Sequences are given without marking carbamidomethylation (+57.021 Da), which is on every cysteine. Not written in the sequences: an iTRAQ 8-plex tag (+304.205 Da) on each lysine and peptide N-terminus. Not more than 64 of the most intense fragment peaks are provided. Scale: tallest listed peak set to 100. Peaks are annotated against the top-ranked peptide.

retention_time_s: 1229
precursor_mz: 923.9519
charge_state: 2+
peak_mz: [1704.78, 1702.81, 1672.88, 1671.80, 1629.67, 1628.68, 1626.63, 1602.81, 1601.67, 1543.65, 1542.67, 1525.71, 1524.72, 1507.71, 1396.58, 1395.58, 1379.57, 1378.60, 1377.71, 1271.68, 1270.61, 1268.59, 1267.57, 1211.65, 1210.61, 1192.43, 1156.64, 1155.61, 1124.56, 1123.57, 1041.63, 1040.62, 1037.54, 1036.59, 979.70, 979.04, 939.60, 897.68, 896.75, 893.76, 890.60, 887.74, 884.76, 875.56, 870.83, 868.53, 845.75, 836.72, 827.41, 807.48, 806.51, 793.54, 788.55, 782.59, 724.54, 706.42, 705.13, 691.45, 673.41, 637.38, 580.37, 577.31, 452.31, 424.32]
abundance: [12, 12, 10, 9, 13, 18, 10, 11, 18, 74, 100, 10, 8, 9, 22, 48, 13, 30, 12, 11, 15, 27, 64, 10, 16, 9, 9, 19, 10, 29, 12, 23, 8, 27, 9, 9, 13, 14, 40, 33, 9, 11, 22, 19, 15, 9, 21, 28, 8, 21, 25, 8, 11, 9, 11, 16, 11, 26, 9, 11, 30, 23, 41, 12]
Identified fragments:
577.31 y5
1036.59 y10
1123.57 y11 +S
1210.61 y12 +S
1267.57 y13 +G
1395.58 y14 +Q
452.31 b1 +F
580.37 b2 +Q
637.38 b3 +G
724.54 b4 +S
868.53 b6 +SG
939.60 b7 +A
1040.62 b8 +T
1270.61 b10 +TE
1601.67 b13 +TTE
1672.88 b14 +A
1378.60 y14-NH3
793.54 b5-H2O
424.32 a1
706.42 b4-H2O or y6
1037.54 y10 M+1
1041.63 b8 M+1
1211.65 y12 M+1
1268.59 y13 M+1
1271.68 b10 M+1
1379.57 y14-NH3 M+1
1396.58 y14 M+1
1602.81 b13 M+1
Putative IDs:
1) FQGSSGATTETTEAR	99%
Modified residues: only the fixed ones
Formula: C69[13C]7H123N22[15N]O30
Monoisotopic mass: 1845.9011 Da
Mass error: -6.4 ppm
Share of listed intensity explained: 46%
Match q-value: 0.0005
From protein: [histone H3]-lysine(4) N-methyltransferase (Setd1a, A0A0G2K6T6)
Residues: 204-218
Residues whose order the peaks leave open: T9-E10, T11-E13

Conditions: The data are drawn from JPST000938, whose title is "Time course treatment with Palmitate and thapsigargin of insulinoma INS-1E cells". The analysed material came from Rattus rattus. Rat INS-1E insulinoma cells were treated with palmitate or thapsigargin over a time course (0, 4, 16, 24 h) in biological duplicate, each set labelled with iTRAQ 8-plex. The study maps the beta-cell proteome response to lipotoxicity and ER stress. The sample: material: INS-1E insulinoma cells; strain: INS-1E. Digest: trypsin. MS/MS on LTQ Orbitrap Velos, fragmentation by CID. MS2 resolution: low (0.5 m/z tolerance).